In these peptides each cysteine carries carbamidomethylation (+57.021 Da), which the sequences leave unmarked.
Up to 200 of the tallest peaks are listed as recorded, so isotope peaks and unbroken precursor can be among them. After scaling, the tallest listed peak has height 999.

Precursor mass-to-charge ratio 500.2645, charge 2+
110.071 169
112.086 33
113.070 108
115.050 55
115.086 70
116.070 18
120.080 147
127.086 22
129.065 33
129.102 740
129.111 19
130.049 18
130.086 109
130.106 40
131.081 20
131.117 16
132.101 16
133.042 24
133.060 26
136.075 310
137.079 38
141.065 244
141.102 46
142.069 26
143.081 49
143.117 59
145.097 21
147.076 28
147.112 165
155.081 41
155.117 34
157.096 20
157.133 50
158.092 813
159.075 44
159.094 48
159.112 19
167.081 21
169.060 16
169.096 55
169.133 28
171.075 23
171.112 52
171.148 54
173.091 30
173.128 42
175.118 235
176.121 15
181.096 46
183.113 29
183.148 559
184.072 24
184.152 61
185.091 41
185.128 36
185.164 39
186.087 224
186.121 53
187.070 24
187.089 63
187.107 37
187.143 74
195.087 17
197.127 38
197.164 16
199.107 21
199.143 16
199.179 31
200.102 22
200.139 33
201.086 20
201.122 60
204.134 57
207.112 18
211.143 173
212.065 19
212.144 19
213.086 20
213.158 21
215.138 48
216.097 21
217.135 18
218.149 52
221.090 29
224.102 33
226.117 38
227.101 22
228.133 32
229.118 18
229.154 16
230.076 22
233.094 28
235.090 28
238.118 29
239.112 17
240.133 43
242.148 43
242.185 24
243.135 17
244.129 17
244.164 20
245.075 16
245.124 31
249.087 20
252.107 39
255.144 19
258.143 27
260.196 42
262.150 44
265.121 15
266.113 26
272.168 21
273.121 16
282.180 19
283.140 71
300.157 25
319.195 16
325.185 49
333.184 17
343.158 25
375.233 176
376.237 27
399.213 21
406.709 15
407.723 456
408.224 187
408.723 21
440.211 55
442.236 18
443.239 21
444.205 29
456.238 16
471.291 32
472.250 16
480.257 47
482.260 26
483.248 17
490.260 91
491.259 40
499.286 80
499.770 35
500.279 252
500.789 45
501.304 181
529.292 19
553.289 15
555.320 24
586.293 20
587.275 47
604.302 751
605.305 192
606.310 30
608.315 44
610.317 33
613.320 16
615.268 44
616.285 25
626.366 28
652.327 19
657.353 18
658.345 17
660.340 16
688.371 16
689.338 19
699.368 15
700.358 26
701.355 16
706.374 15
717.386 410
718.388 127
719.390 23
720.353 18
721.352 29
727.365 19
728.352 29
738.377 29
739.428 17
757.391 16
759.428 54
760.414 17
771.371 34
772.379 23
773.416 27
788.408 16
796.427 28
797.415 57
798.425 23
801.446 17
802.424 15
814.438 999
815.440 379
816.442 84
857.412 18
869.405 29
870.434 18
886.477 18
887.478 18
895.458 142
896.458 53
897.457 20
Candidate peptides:
1. NAPINDLSR (confidence 0.99)
PTMs: none
Molecular formula: C41H70N14O15
Calculated mass: 998.5145 Da
Precursor error: -0.1 ppm
Share of listed intensity explained: 54%
Bond coverage: 8 of 8
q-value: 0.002
Specificity: one end was not made by the enzyme
Stretches of unproven order: none
Fragment assignments: [(112.086, "immonium R-NH3"), (141.102, "int AP-CO"), (158.092, "a2"), (159.094, "a2 iso1"), (169.060, "b2-NH3"), (169.096, "int AP"), (173.128, "int LS-CO"), (175.118, "y1"), (176.121, "y1 iso1"), (183.113, "int LS-H2O"), (183.148, "int PI-CO"), (184.152, "int PI-CO iso1"), (186.087, "b2"), (187.089, "b2 iso1"), (200.139, "int IN-CO"), (201.122, "int LS"), (211.143, "int PI"), (212.144, "int PI iso1"), (228.133, "int IN"), (229.118, "int DL"), (230.076, "int ND"), (245.124, "y2-NH3"), (255.144, "a3"), (262.150, "y2"), (266.113, "b3-NH3"), (282.180, "int API"), (283.140, "b3"), (325.185, "int PIN"), (343.158, "int IND"), (375.233, "y3"), (376.237, "y3 iso1"), (399.213, "y7-NH3++"), (407.723, "y7++"), (408.224, "y7++ iso1"), (408.723, "y7++ iso2"), (440.211, "int PIND"), (443.239, "y8++"), (472.250, "y4-H2O"), (490.260, "y4"), (491.259, "y4 iso1"), (586.293, "y5-H2O"), (587.275, "y5-NH3"), (604.302, "y5"), (605.305, "y5 iso1"), (606.310, "y5 iso2"), (700.358, "y6-NH3"), (701.355, "y6-NH3 iso1"), (717.386, "y6"), (718.388, "y6 iso1"), (719.390, "y6 iso2"), (721.352, "b7-NH3"), (738.377, "b7"), (796.427, "y7-H2O"), (797.415, "y7-NH3"), (798.425, "y7-NH3 iso1"), (814.438, "y7"), (815.440, "y7 iso1"), (816.442, "y7 iso2")]

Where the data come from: Recorded for this sample: organism: human gut metagenome; material: feces (ex vivo cultured gut microbiota). Protease for the digest: trypsin. For these measurements the instrument was Orbitrap Exploris 480 and fragmentation was done by HCD.